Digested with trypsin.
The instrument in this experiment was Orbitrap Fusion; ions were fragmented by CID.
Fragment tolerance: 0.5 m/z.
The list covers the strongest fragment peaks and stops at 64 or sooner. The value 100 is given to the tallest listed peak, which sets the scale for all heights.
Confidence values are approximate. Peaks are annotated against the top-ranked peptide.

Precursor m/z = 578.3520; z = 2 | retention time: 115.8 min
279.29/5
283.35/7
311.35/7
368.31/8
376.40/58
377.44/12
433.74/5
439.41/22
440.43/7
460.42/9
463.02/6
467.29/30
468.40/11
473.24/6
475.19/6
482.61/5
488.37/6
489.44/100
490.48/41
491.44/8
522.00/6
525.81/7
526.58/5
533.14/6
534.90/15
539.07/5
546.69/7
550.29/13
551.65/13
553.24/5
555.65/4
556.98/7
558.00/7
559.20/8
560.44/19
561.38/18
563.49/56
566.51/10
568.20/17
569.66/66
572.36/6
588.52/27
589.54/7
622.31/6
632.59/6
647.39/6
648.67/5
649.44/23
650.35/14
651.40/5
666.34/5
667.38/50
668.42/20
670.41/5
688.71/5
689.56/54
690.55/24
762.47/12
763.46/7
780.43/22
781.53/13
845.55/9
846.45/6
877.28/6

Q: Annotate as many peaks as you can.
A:
* 376.40 = y1
* 489.44 = y2
* 588.52 = y3
* 689.56 = y4
* 845.55 = y6
* 311.35 = b2
* 368.31 = b3
* 467.29 = b4
* 568.20 = b5
* 667.38 = b6
* 780.43 = b7
* 550.29 = b5-H2O
* 649.44 = b6-H2O
* 762.47 = b7-H2O
* 569.66 = prec-H2O++
* 377.44 = y1 M+1
* 468.40 = b4 M+1
* 490.48 = y2 M+1
* 589.54 = y3 M+1
* 668.42 = b6 M+1
* 690.55 = y4 M+1
* 763.46 = b7-H2O M+1
* 781.53 = b7 M+1
* 846.45 = y6 M+1

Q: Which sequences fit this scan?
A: FYGVTVLK[TMT6plex]
Posterior probability: 99%

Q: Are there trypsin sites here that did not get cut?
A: There are none.